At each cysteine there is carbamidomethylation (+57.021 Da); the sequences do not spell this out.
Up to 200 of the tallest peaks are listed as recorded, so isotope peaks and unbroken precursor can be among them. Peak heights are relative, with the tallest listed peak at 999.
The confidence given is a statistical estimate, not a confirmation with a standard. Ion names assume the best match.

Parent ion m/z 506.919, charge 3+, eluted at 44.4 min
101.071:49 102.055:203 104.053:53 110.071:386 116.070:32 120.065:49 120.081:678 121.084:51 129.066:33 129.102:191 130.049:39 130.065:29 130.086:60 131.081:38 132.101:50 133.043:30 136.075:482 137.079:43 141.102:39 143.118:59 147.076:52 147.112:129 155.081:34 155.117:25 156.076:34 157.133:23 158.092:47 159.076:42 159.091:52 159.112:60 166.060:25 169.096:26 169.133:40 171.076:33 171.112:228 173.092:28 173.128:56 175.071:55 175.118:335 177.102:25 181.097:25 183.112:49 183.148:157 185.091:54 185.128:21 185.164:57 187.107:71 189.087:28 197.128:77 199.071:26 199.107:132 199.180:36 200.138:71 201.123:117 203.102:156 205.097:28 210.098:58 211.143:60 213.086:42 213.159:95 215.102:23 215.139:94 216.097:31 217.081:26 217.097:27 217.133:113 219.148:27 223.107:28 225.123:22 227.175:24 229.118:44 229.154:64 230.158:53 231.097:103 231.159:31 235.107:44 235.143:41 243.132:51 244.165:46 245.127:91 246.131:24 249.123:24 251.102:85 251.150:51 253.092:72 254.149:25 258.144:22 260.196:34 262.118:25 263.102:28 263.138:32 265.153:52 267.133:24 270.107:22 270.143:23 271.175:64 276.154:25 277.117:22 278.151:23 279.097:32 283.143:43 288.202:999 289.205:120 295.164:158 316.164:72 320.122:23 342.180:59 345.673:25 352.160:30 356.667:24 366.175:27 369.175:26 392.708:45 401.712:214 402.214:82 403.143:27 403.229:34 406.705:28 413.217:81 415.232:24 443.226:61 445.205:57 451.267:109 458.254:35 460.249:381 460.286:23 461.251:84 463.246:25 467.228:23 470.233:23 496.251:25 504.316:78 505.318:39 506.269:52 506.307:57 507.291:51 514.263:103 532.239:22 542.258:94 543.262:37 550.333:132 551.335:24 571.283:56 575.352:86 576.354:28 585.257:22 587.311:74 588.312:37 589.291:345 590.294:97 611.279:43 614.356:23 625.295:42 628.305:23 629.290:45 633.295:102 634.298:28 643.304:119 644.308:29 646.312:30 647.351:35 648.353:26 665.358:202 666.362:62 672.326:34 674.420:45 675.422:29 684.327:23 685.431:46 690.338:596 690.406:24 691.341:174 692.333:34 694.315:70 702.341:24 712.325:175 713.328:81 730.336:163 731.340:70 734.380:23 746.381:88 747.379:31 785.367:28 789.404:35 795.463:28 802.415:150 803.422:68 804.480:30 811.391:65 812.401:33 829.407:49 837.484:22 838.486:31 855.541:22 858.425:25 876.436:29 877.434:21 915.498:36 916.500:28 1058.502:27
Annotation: 175.118 y1; 288.202 y2; 403.229 y3; 460.249 y4; 589.291 y5; 690.338 y6; 345.673 y6 2+; 789.404 y7; 876.436 y8; 199.107 b2; 443.226 b4; 514.263 b5; 643.304 b6; 730.336 b7; 829.407 b8; 158.092 y1-NH3; 271.175 y2-NH3; 571.283 y5-H2O; 672.326 y6-H2O; 858.425 y8-H2O; 1058.502 y10-H2O; 181.097 b2-H2O; 278.151 b3-H2O; 496.251 b5-H2O; 625.295 b6-H2O; 712.325 b7-H2O; 811.391 b8-H2O; 171.112 a2; 415.232 a4; 702.341 a7; 159.112 SV-CO internal; 169.096 SV-H2O internal; 173.128 VT-CO internal; 183.112 VT-H2O internal; 187.107 SV internal; 189.087 ES-CO internal; 199.071 ES-H2O internal; 201.123 VT internal; 203.102 TE-CO internal; 213.086 TE-H2O internal; 217.081 ES internal; 217.133 PF-CO internal; 229.118 DI internal; 231.097 TE internal; 245.127 PF internal; 316.164 PFA internal; 342.180 PPF internal; 403.143 TEGD internal; 413.217 PPFA internal; 445.205 PFAE internal; 532.239 PFAES internal; 542.258 PPFAE internal; 629.290 PPFAES internal; 102.055 E immonium; 120.081 F immonium; 121.084 F immonium 13C; 246.131 PF internal 13C; 289.205 y2 13C; 461.251 y4 13C; 543.262 PPFAE internal 13C; 590.294 y5 13C; 644.308 b6 13C; 691.341 y6 13C; 713.328 b7-H2O 13C; 731.340 b7 13C; 812.401 b8-H2O 13C; 877.434 y8 13C
Candidate: TPPFAESVTEGDIR 99%
Modifications: none | Calculated monoisotopic mass: 1517.7362 Da | Backbone bonds with an ion: 11 of 13 | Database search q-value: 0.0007 | Neutral mass: 1517.735 Da

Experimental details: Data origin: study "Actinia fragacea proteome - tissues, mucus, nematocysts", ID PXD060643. Sample source (organism): Actinia fragacea. Proteolytic enzyme: trypsin. These are HCD spectra acquired on Q Exactive HF.